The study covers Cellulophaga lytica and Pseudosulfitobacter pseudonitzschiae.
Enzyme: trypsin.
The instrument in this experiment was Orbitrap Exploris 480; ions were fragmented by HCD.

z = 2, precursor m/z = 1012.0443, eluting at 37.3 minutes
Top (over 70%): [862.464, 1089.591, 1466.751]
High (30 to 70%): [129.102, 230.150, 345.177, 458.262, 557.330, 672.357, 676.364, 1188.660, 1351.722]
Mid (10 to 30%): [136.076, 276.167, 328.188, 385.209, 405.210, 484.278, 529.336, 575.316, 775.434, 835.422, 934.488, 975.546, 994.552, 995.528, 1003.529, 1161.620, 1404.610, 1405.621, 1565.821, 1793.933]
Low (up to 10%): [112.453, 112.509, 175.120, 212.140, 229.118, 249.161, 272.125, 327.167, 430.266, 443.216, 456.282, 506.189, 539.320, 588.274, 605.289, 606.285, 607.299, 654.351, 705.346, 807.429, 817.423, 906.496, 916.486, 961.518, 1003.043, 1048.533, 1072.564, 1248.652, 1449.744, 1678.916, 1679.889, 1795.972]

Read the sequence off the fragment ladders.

With m/z 1012.0443 and charge 2+, the precursor has a neutral mass of 2022.074 Da.

The y ions, taken from the C-terminus, build up from water plus a proton (19.018):
y1 175.120: +156.102 = R
y2 276.167: +101.047 = T
y3 405.210: +129.043 = E
y5 575.316: +170.106 = a mass that would fit A + V, or G + L/I
y6 676.364: +101.048 = T
y7 775.434: +99.070 = V
y8 862.464: +87.030 = S
y9 975.546: +113.082 = L/I
y10 1089.591: +114.045 = N
y11 1188.660: +99.069 = V
y12 1351.722: +163.062 = Y
y13 1466.751: +115.029 = D
y14 1565.821: +99.070 = V
y15 1678.916: +113.095 = L/I
y16 1793.933: +115.017 = D
The whole peptide (MH+) lies 229.15 above the last y ion, matching a mass that would fit K + T

With a proton (1.007) as the starting point, the b ladder from the N-terminus reads:
b2 230.150: +229.143 = a mass that would fit K + T
b3 345.177: +115.027 = D
b4 458.262: +113.085 = L/I
b5 557.330: +99.068 = V
b6 672.357: +115.027 = D
b7 835.422: +163.065 = Y
b8 934.488: +99.066 = V
b9 1048.533: +114.045 = N
b10 1161.620: +113.087 = L/I
b11 1248.652: +87.032 = S

Result: <gap 229.143>DLVDYVNLSVT<gap 170.106>ETR, incomplete where a mass is shown. Each L may be isoleucine.

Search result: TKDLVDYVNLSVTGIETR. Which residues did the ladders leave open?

229.143 Da is TK, whose residues add up to 229.143.
170.106 Da is GI, whose residues add up to 170.106.
The peptide's calculated mass is 2022.063 Da.

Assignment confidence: 0.99
Peak identities: 136.076: Y immonium, 175.120: y1, 212.140: b2-H2O, 229.118: DL internal, 230.150: b2, 276.167: y2, 327.167: b3-H2O, 328.188: DLV internal, 345.177: b3, 405.210: y3, 430.266: a4, 443.216: DLVD internal, 456.282: KDLV internal, 458.262: b4, 529.336: a5, 539.320: b5-H2O, 557.330: b5, 575.316: y5, 654.351: b6-H2O, 672.357: b6, 676.364: y6, 775.434: y7, 807.429: a7, 835.422: b7, 862.464: y8, 906.496: a8, 916.486: b8-H2O, 934.488: b8, 961.518: y17(2+), 975.546: y9, 1003.043: precursor-H2O(2+), 1003.529: precursor-NH3(2+), 1048.533: b9, 1072.564: y10-NH3, 1089.591: y10, 1161.620: b10, 1188.660: y11, 1248.652: b11, 1351.722: y12, 1466.751: y13, 1565.821: y14, 1678.916: y15, 1793.933: y16